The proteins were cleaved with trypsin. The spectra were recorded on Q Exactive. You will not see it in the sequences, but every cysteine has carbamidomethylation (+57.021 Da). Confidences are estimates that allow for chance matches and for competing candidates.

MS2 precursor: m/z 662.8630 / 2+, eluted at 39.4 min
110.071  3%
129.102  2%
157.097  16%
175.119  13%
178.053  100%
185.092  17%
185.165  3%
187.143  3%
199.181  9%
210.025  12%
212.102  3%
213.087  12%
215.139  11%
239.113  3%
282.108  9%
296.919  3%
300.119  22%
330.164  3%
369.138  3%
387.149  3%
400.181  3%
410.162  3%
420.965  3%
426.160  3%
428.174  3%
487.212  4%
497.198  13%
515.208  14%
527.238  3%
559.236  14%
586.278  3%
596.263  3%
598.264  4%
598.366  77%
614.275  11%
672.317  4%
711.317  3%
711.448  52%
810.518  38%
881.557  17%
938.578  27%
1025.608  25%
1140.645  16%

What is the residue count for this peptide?
The peptide has 14 residues.

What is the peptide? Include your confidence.
SPDSGAVLPAAALR - very strong

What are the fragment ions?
[(175.119, "y1"), (598.366, "y6"), (711.448, "y7"), (810.518, "y8"), (881.557, "y9"), (938.578, "y10"), (1025.608, "y11"), (1140.645, "y12"), (185.092, "b2"), (300.119, "b3"), (387.149, "b4"), (515.208, "b6"), (614.275, "b7"), (282.108, "b3-H2O"), (369.138, "b4-H2O"), (426.160, "b5-H2O"), (497.198, "b6-H2O"), (596.263, "b7-H2O"), (157.097, "a2"), (487.212, "a6"), (213.087, "int(PD)"), (428.174, "int(PDSGA)")]

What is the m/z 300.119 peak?
The annotation at m/z 300.119 is b3, which stands for the first 3 residues (SPD), charge 1+.

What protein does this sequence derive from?
Condensation domain-containing protein involved in non-ribosomal peptide synthesis (RAM_31965, A0A9R0P1Z3), residues 898 to 911.

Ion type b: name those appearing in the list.
b2, b3, b4, b6 and b7.

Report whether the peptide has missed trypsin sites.
No, none.